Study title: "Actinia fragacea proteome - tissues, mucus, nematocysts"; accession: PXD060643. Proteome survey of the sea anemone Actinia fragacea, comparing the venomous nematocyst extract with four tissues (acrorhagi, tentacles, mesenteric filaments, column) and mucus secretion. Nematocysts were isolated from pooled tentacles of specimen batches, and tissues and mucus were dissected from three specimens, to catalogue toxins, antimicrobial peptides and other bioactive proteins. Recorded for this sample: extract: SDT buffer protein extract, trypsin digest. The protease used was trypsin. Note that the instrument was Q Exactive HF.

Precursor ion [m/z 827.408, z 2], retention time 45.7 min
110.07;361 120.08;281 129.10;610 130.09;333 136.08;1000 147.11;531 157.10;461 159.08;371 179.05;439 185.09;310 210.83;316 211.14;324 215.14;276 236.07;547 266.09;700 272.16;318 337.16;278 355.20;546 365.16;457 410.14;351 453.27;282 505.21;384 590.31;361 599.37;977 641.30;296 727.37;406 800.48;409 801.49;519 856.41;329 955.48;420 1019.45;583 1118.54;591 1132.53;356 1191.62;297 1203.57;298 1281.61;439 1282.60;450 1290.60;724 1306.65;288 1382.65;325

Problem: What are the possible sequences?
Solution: SALTYYVEHGADLSK
Estimated probability: 0.99

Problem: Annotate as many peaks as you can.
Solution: 136.08 is imm Y | 129.10 is y1-H2O | 1118.54 is y10 | 355.20 is b4-H2O | 147.11 is y1 | 1282.60 is y11 isotope | 1281.61 is y11 | 955.48 is y9 | 727.37 is y7 | 159.08 is b2 | 590.31 is y6 | 110.07 is imm H | 130.09 is y1-NH3 | 856.41 is y8 | 1382.65 is y12 | 272.16 is b3 | 641.30 is y11 2+

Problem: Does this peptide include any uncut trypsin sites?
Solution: No.

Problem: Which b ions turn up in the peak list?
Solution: b2 and b3.